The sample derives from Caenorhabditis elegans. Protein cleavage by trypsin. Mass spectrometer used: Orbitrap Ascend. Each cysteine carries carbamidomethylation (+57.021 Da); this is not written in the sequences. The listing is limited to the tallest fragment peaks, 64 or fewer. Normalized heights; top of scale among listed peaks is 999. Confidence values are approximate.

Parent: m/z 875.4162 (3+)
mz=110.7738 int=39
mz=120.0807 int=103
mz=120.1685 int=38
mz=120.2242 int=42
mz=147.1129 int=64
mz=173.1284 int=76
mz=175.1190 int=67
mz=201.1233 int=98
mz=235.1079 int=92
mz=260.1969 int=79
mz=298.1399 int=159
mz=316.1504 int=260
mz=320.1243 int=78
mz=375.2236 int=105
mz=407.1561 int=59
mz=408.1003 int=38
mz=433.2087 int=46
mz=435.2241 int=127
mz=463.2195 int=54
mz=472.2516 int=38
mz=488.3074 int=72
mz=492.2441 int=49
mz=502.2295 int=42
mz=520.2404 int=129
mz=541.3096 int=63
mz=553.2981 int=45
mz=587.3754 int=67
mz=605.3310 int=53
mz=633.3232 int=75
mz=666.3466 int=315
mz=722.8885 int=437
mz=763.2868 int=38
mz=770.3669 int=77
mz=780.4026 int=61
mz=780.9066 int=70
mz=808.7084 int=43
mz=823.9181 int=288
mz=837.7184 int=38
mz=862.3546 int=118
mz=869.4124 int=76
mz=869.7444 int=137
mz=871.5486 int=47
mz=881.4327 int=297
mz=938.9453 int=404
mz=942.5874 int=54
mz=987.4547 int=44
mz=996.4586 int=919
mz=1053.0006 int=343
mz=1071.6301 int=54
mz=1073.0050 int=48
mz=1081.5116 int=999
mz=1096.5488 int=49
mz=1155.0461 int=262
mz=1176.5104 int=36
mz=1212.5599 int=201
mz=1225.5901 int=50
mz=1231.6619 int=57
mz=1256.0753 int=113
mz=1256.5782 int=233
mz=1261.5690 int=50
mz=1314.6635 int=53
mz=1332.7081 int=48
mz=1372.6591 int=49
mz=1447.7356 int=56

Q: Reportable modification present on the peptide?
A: No, nothing to report.

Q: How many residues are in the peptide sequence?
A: The peptide is 23 residues long.

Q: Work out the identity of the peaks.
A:
175.1190 → y1
541.3096 → y5
553.2981 → y9^2
666.3466 → y11^2
722.8885 → y12^2
780.4026 → y13^2
823.9181 → y14^2
881.4327 → y15^2
938.9453 → y16^2
996.4586 → y17^2
1053.0006 → y18^2
1081.5116 → y19^2
1155.0461 → y20^2
770.3669 → y20^3
1212.5599 → y21^2
808.7084 → y21^3
1256.0753 → y22^2
837.7184 → y22^3
201.1233 → b2
316.1504 → b3
463.2195 → b4
520.2404 → b5
633.3232 → b6
1314.6635 → y11-NH3
987.4547 → y17-H2O^2
1073.0050 → y19-NH3^2
298.1399 → b3-H2O
502.2295 → b5-H2O
173.1284 → a2
435.2241 → a4
492.2441 → a5
605.3310 → a6
869.4124 → parent-H2O^3
869.7444 → parent-NH3^3
320.1243 → DFG internal
407.1561 → SDFG internal
433.2087 → DFGL internal
120.0807 → imm(F)
780.9066 → y13^2 isotope
1256.5782 → y22^2 isotope

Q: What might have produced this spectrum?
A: LSDFGLDDDSDLPEFNRFPPATR (0.99)